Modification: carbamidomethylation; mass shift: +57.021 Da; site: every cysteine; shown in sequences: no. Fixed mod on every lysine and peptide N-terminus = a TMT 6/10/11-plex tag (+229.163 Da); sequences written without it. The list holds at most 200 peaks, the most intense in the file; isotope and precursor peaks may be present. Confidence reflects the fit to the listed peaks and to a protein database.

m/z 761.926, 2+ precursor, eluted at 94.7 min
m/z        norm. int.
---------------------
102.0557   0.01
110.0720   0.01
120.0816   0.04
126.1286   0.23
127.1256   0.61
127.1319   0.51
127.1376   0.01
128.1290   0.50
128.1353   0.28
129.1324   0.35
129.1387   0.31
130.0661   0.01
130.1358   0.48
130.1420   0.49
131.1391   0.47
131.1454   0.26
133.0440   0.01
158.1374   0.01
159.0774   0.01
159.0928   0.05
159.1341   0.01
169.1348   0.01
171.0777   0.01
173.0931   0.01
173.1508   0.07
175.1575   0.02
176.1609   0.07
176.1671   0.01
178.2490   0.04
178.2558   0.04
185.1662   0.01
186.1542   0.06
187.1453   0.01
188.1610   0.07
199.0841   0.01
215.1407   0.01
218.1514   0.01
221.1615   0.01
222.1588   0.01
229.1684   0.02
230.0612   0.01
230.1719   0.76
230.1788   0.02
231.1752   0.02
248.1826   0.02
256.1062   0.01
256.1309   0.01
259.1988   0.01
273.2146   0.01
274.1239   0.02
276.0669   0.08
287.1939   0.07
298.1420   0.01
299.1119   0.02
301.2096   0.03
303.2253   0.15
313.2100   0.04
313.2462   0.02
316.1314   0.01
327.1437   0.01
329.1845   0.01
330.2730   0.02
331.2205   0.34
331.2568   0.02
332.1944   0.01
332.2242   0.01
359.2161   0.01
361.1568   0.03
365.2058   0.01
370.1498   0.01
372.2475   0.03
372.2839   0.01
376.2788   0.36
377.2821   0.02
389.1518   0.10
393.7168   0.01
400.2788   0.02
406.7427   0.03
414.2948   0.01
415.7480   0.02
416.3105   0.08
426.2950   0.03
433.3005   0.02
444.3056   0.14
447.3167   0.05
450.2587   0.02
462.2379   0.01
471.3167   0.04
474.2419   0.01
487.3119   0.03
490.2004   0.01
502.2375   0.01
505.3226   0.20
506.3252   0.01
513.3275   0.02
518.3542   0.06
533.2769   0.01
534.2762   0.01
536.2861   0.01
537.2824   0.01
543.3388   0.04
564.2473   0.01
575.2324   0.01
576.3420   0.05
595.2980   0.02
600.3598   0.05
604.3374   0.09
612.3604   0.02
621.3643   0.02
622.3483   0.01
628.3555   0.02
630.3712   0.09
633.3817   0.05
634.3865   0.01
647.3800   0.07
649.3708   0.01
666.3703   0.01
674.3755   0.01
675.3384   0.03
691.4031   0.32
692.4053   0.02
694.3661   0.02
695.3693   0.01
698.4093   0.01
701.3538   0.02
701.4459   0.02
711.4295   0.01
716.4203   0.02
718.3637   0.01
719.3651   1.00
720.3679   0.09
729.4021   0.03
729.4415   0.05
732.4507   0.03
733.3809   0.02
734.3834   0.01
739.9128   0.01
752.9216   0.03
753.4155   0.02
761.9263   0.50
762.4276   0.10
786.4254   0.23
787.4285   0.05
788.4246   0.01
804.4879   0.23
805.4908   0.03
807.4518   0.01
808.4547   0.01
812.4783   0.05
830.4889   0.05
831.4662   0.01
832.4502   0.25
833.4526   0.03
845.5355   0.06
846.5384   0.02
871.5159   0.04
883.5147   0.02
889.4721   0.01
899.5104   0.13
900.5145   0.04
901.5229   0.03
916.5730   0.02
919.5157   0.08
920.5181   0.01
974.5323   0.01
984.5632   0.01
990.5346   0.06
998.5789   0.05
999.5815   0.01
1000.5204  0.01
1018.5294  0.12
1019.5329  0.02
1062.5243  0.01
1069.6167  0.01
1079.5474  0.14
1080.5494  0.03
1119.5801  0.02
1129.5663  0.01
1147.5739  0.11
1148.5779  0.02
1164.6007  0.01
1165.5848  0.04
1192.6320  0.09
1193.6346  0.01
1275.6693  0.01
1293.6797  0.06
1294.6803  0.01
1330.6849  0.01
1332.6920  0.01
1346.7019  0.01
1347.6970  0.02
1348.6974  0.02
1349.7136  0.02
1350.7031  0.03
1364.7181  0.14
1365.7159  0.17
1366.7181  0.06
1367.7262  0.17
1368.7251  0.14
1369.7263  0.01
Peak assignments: 376.2788 y1, 505.3226 y2, 691.4031 y3, 804.4879 y4, 919.5157 y5, 1079.5474 y6, 1192.6320 y7, 331.2205 b1, 444.3056 b2, 604.3374 b3, 719.3651 b4, 832.4502 b5, 1018.5294 b6, 1147.5739 b7, 487.3119 y2-H2O, 674.3755 y3-NH3, 1062.5243 y6-NH3, 426.2950 b2-H2O, 701.3538 b4-H2O, 1000.5204 b6-H2O, 1129.5663 b7-H2O, 303.2253 a1, 416.3105 a2, 576.3420 a3, 990.5346 a6, 1119.5801 a7, 752.9216 parent-H2O++, 761.9263 parent++, 274.1239 internal IC, 276.0669 internal CD, 316.1314 internal WE, 389.1518 internal ICD, 502.2375 internal ICDI, 575.2324 internal CDIW, 102.0557 imm. E, 133.0440 imm. C(cam), 159.0928 imm. W, 230.1719 cleaved tag, 126.1286 reporter, 127.1256 reporter, 127.1319 reporter, 127.1376 reporter, 128.1290 reporter, 128.1353 reporter, 129.1324 reporter, 129.1387 reporter, 130.1358 reporter, 130.1420 reporter, 131.1391 reporter, 131.1454 reporter, 231.1752 cleaved tag isotope, 332.2242 b1 isotope, 377.2821 y1 isotope, 506.3252 y2 isotope, 692.4053 y3 isotope, 720.3679 b4 isotope, 762.4276 parent++ isotope, 805.4908 y4 isotope, 833.4526 b5 isotope, 920.5181 y5 isotope, 1019.5329 b6 isotope, 1080.5494 y6 isotope, 1148.5779 b7 isotope, 1193.6346 y7 isotope
Potential peptides:
* TICDIWEK	99%
Elemental formula: C63[13C]8H113N13[15N]2O19S
Monoisotopic mass: 1521.8267 Da
Explained intensity: 72%
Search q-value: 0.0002
Species: Desulfitobacterium hafniense
Stretches of unproven order: none

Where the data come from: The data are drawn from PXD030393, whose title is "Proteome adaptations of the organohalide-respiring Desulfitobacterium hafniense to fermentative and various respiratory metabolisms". The sample comes from Desulfitobacterium hafniense DCB-2. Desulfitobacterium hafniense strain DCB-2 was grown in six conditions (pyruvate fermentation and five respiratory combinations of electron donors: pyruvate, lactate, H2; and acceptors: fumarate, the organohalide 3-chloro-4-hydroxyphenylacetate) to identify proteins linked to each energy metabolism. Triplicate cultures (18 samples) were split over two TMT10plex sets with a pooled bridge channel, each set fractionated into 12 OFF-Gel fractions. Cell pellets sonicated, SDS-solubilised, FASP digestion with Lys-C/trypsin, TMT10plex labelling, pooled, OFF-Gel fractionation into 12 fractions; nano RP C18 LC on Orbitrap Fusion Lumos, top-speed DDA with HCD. Sample details: strain: DCB-2; material: cells; extract: OFF-Gel peptide fraction; fraction: 01. Digestion was done with trypsin. These are HCD spectra acquired on Orbitrap Fusion Lumos.